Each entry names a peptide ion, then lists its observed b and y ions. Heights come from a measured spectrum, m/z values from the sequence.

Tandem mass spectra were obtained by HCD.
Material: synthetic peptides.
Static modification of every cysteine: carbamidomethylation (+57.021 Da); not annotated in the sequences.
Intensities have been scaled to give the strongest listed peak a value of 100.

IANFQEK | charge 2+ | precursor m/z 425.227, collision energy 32
{147.113, 6.0} [y1];{185.128, 28.0} [b2];{276.155, 11.0} [y2];{299.171, 3.0} [b3];
{404.214, 15.0} [y3];{551.282, 28.0} [y4];{665.325, 59.0} [y5];{736.362, 100.0} [y6]

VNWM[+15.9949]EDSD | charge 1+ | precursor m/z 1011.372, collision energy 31
{214.119, 42.0} [b2];{221.077, 8.0} [y2];{400.198, 100.0} [b3];{465.146, 10.0} [y4];
{547.233, 35.0} [b4];{612.182, 29.0} [y5];{676.276, 16.0} [b5];{798.261, 28.0} [y6]

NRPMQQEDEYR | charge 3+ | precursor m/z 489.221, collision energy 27
{175.119, 16.0} [y1];{271.151, 50.0} [b2];{291.630, 4.0} [y4 2+];{314.155, 33.0} [b5 2+];
{338.182, 46.0} [y2];{368.204, 6.0} [b3];{378.185, 18.0} [b6 2+];{442.706, 8.0} [b7 2+];
{467.225, 38.0} [y3];{499.245, 84.0} [b4];{582.252, 100.0} [y4];{598.256, 11.0} [y9 2+];
{627.303, 55.0} [b5];{711.294, 79.0} [y5];{755.362, 15.0} [b6];{839.353, 51.0} [y6]

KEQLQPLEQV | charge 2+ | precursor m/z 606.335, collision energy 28
{118.086, 9.0} [y1];{246.145, 34.0} [y2];{258.145, 4.0} [b2];{314.177, 9.0} [b5 2+];
{362.703, 18.0} [b6 2+];{375.187, 10.0} [y3];{386.203, 7.0} [b3];{419.245, 7.0} [b7 2+];
{483.766, 12.0} [b8 2+];{488.271, 2.0} [y4];{499.287, 14.0} [b4];{547.796, 8.0} [b9 2+];
{585.324, 88.0} [y5];{627.346, 100.0} [b5];{713.383, 5.0} [y6];{724.399, 4.0} [b6];
{837.483, 47.0} [b7];{966.525, 56.0} [b8];{1094.584, 9.0} [b9]

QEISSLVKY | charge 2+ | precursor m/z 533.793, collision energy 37
{182.081, 12.0} [y1];{258.108, 24.0} [b2];{310.176, 100.0} [y2];{371.193, 7.0} [b3];
{409.245, 16.0} [y3];{443.256, 5.0} [b8 2+];{458.225, 1.0} [b4];{522.329, 5.0} [y4];
{545.257, 2.0} [b5];{609.361, 9.0} [y5];{696.393, 20.0} [y6];{809.477, 6.0} [y7];
{938.519, 1.0} [y8]